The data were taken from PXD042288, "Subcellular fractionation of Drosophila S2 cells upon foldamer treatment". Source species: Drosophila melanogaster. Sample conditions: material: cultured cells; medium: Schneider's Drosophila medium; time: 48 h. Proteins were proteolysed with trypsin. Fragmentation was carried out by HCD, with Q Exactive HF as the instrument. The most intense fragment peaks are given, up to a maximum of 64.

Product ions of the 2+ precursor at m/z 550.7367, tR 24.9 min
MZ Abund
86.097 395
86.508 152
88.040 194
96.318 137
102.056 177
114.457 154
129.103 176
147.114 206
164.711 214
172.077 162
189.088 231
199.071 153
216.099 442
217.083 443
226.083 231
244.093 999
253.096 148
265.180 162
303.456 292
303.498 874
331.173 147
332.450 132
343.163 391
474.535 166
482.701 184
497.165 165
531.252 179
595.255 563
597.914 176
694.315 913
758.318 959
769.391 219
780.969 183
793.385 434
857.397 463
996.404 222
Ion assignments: 595.255 -> y5, 758.318 -> y6 +Y, 857.397 -> y7 +V, 244.093 -> b2 +NE, 343.163 -> b3 +V, 531.252 -> y5-CH4SO, 694.315 -> y6-CH4SO, 793.385 -> y7-CH4SO, 226.083 -> b2-H2O, 216.099 -> a2, 88.040 -> imm D, 102.056 -> imm E
Hits: {"NEVYGDM(+15.99)TR": "high"}
Modifications: oxidation on M7 | Bonds covered: 3 of 8 | Source protein: Replication protein A 70 kDa DNA-binding subunit (RPA1, Q24492)